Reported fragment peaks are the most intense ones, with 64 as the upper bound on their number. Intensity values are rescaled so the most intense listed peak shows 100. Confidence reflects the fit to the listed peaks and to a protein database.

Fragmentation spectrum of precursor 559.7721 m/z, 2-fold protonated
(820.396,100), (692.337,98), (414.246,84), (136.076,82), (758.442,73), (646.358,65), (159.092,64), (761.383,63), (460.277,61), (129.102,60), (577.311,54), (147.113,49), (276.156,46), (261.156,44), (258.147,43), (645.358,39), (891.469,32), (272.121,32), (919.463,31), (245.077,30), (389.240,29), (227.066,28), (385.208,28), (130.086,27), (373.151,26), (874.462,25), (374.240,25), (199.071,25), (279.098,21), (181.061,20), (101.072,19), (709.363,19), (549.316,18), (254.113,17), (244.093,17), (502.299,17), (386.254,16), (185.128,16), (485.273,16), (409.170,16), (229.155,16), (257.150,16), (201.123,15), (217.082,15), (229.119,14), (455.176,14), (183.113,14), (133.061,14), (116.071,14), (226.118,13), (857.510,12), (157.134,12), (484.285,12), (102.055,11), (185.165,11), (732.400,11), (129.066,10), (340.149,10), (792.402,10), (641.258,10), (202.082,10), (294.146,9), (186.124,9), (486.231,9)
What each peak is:
147.113 y1
276.156 y2
389.240 y3
460.277 y4
646.358 y5
761.383 y6
874.462 y7
245.077 b2
129.102 y1-H2O
130.086 y1-NH3
258.147 y2-H2O
227.066 b2-H2O
340.149 b3-H2O
455.176 b4-H2O
641.258 b5-H2O
102.055 a1
217.082 a2
373.151 internal DWA
159.092 W immonium
Proposed peptide: EDLDWAIEK [very high]
Chemical formula: C50H75N11O18
Monoisotopic mass: 1117.5292 Da
Precursor mass error: +0.4 ppm
Matched intensity: 36%
Bonds covered: 7 of 8
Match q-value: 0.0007
Precursor neutral mass: 1117.530 Da

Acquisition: The sample was obtained from Bacillus subtilis subsp. subtilis str. 168. Experimental condition: strain: 168. Proteins were subjected to digestion with trypsin. Which instrument? Q Exactive.